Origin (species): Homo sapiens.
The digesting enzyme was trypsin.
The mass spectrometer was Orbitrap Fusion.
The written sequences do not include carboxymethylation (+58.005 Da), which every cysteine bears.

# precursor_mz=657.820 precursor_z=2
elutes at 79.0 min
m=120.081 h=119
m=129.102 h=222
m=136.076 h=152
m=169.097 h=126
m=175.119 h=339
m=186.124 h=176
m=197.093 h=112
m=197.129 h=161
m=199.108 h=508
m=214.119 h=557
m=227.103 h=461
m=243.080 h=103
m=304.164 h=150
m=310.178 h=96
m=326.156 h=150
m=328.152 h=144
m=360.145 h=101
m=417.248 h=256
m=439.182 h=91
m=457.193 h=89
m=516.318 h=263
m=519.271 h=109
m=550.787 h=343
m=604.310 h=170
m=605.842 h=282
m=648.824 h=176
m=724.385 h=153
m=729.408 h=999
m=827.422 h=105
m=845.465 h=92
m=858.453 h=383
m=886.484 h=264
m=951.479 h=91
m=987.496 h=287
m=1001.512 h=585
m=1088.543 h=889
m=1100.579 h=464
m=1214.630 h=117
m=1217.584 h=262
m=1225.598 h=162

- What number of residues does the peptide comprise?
  Length: 11 residues.

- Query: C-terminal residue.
  Arginine [R].

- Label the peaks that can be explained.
  y(1) +R: 175.119
y(4) +WAS: 519.271
y(6) +PL: 729.408
y(7) +E: 858.453
y(8) +E: 987.496
y(9) +T: 1088.543
y(10) +E: 1217.584
b(2) +PE: 227.103
b(3) +T: 328.152
b(4) +E: 457.193
b(4)-H2O: 439.182
a(2): 199.108
p-H2O^2: 648.824
int. ETE: 360.145

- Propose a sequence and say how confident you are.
  * PETEEPLWASR, very strong

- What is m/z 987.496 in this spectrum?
  m/z 987.496: y(8), the last 8 residues (EEPLWASR), charge 1+.

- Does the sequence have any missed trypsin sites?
  Zero missed sites.

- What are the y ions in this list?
  y1, y4, y6, y7, y8, y9 and y10.

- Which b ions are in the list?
  b2, b3 and b4.